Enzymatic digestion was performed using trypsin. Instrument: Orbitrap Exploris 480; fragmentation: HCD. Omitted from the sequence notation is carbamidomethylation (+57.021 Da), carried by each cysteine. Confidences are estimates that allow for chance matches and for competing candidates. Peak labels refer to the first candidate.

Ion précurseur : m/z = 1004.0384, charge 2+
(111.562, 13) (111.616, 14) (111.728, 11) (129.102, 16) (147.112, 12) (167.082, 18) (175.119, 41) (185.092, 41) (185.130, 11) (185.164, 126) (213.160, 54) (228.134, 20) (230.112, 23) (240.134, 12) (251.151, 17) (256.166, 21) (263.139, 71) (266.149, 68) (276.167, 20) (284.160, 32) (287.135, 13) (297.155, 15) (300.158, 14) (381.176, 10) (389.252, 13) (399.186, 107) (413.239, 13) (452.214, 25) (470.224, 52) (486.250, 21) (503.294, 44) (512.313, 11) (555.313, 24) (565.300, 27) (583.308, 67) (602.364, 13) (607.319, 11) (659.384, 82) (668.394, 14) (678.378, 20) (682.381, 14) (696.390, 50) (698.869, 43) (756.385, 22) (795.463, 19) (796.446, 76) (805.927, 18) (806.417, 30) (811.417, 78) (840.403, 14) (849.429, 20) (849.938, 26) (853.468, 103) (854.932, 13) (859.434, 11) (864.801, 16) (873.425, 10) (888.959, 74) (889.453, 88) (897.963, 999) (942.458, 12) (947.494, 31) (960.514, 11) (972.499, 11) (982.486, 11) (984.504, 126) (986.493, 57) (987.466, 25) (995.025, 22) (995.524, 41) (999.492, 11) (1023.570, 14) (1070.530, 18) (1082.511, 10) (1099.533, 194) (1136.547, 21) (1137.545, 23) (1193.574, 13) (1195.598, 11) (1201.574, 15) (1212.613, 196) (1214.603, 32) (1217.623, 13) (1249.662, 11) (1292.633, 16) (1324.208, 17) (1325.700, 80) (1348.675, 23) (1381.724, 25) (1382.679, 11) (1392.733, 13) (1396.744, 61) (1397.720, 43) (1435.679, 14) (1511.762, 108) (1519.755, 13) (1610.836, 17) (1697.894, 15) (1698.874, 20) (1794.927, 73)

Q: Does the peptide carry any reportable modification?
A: No, none to report.

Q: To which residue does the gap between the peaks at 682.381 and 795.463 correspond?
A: The gap comes to 113.082. The residue that fits is leucine or isoleucine (L/I), residue mass 113.084.

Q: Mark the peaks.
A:
y1 175.119
y2 276.167
y3 389.252
y4 503.294
y5 602.364
y6 659.384
y7 796.446
y8 853.468
y9 984.504
y10 1099.533
y11 1212.613
y12 1325.700
y13 1396.744
y13++ 698.869
y14 1511.762
y14++ 756.385
y15 1610.836
y15++ 805.927
y16++ 849.429
y17 1794.927
y17++ 897.963
y18++ 947.494
b2 213.160
b7 682.381
b8 795.463
b10 1023.570
y10-NH3 1082.511
y11-NH3 1195.598
y17-H2O++ 888.959
y17-NH3++ 889.453
a2 185.164
parent-H2O++ 995.025
parent-NH3++ 995.524
int. PS-H2O 167.082
int. PS 185.092
int. AL 185.130
int. NL 228.134
int. VPS-H2O 266.149
int. VPS 284.160
int. DAL 300.158
int. PSVD 399.186
int. DALL 413.239
int. PSVDA 470.224
int. PSVDAL 583.308
y16++ iso1 849.938

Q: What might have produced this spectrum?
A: LVPSVDALLDMGHGVNLTR
Est. probability: 99%
Other contenders: nothing close

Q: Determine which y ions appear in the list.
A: y1, y2, y3, y4, y5, y6, y7, y8, y9, y10, y11, y12, y13, y14, y15, y16, y17 and y18.

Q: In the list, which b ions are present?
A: b2, b7, b8 and b10.

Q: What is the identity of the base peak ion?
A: The m/z 897.963 peak is y17++, meaning the last 17 residues (PSVDALLDMGHGVNLTR), charge 2+.

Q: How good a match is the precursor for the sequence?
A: Calculated m/z 1004.0382 implies an error of +0.2 ppm.